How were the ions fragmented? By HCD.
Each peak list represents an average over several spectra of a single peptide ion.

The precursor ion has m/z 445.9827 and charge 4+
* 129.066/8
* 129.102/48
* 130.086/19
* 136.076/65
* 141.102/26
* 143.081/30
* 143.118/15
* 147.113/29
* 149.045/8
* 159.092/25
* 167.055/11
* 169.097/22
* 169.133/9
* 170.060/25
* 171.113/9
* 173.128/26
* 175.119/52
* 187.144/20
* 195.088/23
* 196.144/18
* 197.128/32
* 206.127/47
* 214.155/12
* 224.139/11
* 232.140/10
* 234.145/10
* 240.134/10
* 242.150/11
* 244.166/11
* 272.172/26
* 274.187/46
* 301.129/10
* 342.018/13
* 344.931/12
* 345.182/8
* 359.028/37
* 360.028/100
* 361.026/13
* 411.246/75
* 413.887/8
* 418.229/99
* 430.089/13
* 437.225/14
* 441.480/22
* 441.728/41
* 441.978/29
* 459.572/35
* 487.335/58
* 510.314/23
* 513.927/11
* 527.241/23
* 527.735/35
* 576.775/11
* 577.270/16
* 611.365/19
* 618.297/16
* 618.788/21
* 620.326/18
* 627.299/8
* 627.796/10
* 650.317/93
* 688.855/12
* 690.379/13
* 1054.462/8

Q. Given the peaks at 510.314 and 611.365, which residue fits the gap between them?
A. Subtraction gives 101.051, which matches the residue mass of threonine (T) (101.048).

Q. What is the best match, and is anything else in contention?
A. QLYHDREEVTVHVR
Reliability: 0.99

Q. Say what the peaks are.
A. 175.119: y1 | 274.187: y2 | 411.246: y3 | 206.127: y3++ | 510.314: y4 | 611.365: y5 | 620.326: y10++ | 413.887: y10+++ | 688.855: y11++ | 459.572: y11+++ | 344.931: y11++++ | 513.927: y12+++ | 242.150: b2 | 224.139: b2-H2O | 1054.462: b8-NH3 | 527.241: b8-H2O++ | 527.735: b8-NH3++ | 576.775: b9-H2O++ | 577.270: b9-NH3++ | 627.299: b10-H2O++ | 627.796: b10-NH3++ | 214.155: a2 | 441.480: precursor-H2O++++ | 441.728: precursor-NH3++++ | 136.076: imm. Y | 345.182: y11++++ iso1 | 441.978: precursor-NH3++++ iso1